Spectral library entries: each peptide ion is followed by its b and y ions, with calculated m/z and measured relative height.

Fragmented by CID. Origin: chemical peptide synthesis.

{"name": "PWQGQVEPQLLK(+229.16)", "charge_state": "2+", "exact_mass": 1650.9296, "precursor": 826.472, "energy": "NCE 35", "mz": [1368.8048, 1276.6685, 1240.7462, 1183.7247, 1163.5844, 1055.6663, 1050.5004, 956.5978, 777.9457, 730.5024, 696.3464, 684.9061, 620.8768, 602.4438, 597.2780, 528.3367, 489.3598, 469.2194, 412.1979, 376.2757, 284.1393], "int": [116, 512, 419, 140, 233, 604, 140, 1000, 279, 116, 372, 163, 70, 209, 326, 23, 302, 116, 279, 907, 163], "ion": ["y10", "b11", "y9", "y8", "b10", "y7", "b9", "y6", "y11++", "y4", "b6", "y10++", "y9++", "y3", "b5", "y7++", "y2", "b4", "b3", "y1", "b2"]}

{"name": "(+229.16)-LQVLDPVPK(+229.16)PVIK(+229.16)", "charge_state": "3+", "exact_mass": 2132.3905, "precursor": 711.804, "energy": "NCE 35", "mz": [1139.7916, 994.6135, 896.0790, 832.0497, 823.0263, 798.4922, 782.5156, 724.9657, 685.4810, 683.4653, 668.4600, 619.9337, 570.3813, 489.3598, 471.3128, 376.2757, 343.2543], "int": [40, 90, 20, 20, 10, 720, 20, 70, 130, 30, 1000, 10, 800, 20, 30, 20, 20], "ion": ["y6", "b7", "y12++", "y11++", "b11++", "b5", "y10++", "b9++", "y4", "b4", "y8++", "y7++", "b3", "y2", "b2", "y1", "b1"]}

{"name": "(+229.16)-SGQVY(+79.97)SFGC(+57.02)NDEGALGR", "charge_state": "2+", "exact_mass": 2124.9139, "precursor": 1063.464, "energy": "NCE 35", "mz": [1951.8094, 1894.7880, 1809.7262, 1781.7040, 1710.6669, 1653.6454, 1624.6461, 1525.5778, 1524.6028, 1409.5758, 1295.5330, 1282.5481, 1195.5160, 1135.5022, 1078.4808, 1048.4476, 991.4261, 931.4124, 905.3668, 844.3804, 831.3955, 717.3526, 602.3256, 601.3507, 502.2823, 473.2831, 416.2616, 374.2237, 345.2245, 317.2022], "int": [70, 80, 70, 80, 40, 250, 120, 580, 750, 120, 90, 320, 190, 130, 180, 280, 190, 110, 20, 300, 110, 110, 1000, 230, 280, 410, 40, 70, 50, 40], "ion": ["b16", "b15", "y16", "b14", "b13", "b12", "y14", "y13", "b11", "b10", "b9", "y12", "y11", "b8", "b7", "y10", "y9", "b6", "y16++", "b5", "y8", "y7", "y6", "b4", "b3", "y5", "y4", "b2", "y3", "b1"]}